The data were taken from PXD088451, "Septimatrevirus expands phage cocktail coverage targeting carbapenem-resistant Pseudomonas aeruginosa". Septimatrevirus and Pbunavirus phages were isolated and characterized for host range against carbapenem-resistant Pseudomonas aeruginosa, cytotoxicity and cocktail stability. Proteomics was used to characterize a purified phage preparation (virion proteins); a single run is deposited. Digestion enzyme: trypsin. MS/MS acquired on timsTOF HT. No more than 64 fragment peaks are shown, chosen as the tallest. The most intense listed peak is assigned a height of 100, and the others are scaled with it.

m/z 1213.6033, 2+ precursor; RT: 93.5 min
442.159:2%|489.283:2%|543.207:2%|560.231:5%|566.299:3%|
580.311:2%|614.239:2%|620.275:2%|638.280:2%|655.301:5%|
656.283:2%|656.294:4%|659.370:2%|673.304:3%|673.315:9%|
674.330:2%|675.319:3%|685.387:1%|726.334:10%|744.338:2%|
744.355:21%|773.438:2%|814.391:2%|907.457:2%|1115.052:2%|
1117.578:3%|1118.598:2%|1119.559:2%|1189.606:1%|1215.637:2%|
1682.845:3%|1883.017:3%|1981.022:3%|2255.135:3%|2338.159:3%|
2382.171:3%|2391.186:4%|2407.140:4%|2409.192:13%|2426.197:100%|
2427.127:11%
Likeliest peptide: ATDSANIAPSFYAPLNNLANSFK
Posterior probability: 90%
Modifications: none
Precursor mass error: +0.3 ppm
Intensity explained: 69%
Cleavages seen: 7 of 22
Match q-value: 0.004
Precursor neutral mass: 2425.192 Da
Specificity: one end was not made by the enzyme
Peaks accounted for: y5 at 566.299; y8 at 907.457; y10 at 1117.578; y15 at 1682.845; y18 at 1981.022; b6 at 560.231; b7 at 673.315; b8 at 744.355; y22-NH3 at 2338.159; b6-NH3 at 543.207; b7-H2O at 655.301; b7-NH3 at 656.294; b8-H2O at 726.334; precursor at 2426.197